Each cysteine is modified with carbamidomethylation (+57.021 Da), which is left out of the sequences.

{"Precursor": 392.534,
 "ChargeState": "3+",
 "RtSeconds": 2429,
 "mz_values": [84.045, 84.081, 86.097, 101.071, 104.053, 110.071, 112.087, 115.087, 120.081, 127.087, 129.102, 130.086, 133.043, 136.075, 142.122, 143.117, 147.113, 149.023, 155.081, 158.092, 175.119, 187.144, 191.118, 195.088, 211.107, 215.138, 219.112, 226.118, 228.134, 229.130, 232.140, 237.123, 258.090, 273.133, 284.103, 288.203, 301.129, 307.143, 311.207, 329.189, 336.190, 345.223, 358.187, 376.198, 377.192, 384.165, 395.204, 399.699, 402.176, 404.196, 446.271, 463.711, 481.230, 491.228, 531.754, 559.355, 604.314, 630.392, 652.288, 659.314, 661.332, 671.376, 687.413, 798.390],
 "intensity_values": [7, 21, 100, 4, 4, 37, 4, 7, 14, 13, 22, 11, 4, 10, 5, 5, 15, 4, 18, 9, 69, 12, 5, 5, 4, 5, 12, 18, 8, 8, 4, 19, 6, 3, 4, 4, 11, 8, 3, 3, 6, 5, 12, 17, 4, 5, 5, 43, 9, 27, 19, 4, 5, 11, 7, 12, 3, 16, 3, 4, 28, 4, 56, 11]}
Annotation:
m/z 86.097: immonium L/I
m/z 399.699: y7++
m/z 110.071: immonium H
m/z 661.332: y6
m/z 404.196: y3
m/z 129.102: y1-H2O
m/z 84.081: immonium K-NH3
m/z 147.113: y1
m/z 187.144: a2
m/z 130.086: y1-NH3
m/z 491.228: y4
m/z 798.390: y7
m/z 136.075: immonium Y
m/z 402.176: int(TYH)
m/z 307.143: y2
m/z 531.754: y9++
m/z 481.230: y8++
m/z 384.165: int(TYH-H2O)
m/z 395.204: int(HGLS)
m/z 215.138: b2
m/z 133.043: immonium C(cam)
m/z 604.314: y5
What it could be:
1. LTYHGLSPCK: 99%
Formula: C52H82N14O15S; Calculated mass: 1174.5805 Da; Share of listed intensity explained: 47%; Cleavages seen: 9 of 9; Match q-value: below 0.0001; Neutral mass: 1174.580 Da; Order taken from the database: none

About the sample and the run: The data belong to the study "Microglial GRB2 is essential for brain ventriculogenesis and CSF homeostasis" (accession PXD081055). The sample was obtained from Mus musculus. The study asks how loss of the adaptor protein GRB2 in microglia affects brain development and cerebrospinal fluid homeostasis. Whole brains from control (Grb2 fl/fl) mice and hydrocephalic mice with microglia-specific Grb2 deletion (Cx3cr1-Cre Grb2 fl/fl) were compared by label-free proteomics. Sample details: material: whole brain; genotype: microglia-specific Grb2 knockout (Cx3cr1-Cre Grb2 fl/fl); health: hydrocephalus. Cleavage enzyme: trypsin. The fragmentation method was HCD, and the measurements were made on Q Exactive Plus.